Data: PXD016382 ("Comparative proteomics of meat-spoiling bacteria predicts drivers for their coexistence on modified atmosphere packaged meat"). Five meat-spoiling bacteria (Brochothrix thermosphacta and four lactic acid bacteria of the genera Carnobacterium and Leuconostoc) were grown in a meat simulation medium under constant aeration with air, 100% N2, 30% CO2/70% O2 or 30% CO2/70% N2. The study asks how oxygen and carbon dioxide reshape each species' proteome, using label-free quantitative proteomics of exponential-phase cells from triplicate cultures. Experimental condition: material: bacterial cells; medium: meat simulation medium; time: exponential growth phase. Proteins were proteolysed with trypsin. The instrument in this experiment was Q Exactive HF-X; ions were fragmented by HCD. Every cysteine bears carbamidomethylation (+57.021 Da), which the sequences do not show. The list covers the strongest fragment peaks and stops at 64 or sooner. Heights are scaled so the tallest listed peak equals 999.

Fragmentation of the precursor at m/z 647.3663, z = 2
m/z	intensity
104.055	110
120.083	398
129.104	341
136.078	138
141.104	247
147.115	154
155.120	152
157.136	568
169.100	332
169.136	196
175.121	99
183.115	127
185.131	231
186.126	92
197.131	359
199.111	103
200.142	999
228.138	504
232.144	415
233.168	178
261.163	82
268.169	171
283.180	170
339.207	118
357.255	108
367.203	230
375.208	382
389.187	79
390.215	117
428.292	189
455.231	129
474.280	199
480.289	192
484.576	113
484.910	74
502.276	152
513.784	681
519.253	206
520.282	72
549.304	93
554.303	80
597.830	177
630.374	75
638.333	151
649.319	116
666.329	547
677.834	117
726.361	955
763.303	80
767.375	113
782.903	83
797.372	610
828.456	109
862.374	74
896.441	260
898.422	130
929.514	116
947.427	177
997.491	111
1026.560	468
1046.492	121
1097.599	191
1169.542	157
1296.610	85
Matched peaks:
147.115  y1
357.255  y3
428.292  y4
828.456  y8
929.514  y9
1026.560  y10
513.784  y10++
1097.599  y11
549.304  y11++
597.830  y12++
197.131  b2
268.169  b3
129.104  y1-H2O
169.136  a2
367.203  internal PAPT
Shortlist:
#1 VPAPTGDLDAPLK	very high
Modifications: none | Formula: C58H96N14O19 | Calculated mass: 1292.6976 Da | Mass error: +15.8 ppm | Intensity explained: 25% | Backbone bonds with an ion: 8 of 12 | Organism: Carnobacterium divergens | Measured neutral mass: 1292.718 Da
Probable second peptide in the scan: NIFIPGKGDVMEYKDGR, 3+, precursor 647.01. Ions: y1 175.121, b2 228.138, y2 232.144, b3 375.208, y5 638.333, y6 767.375, y7 898.422, y8 997.491, y10 1169.542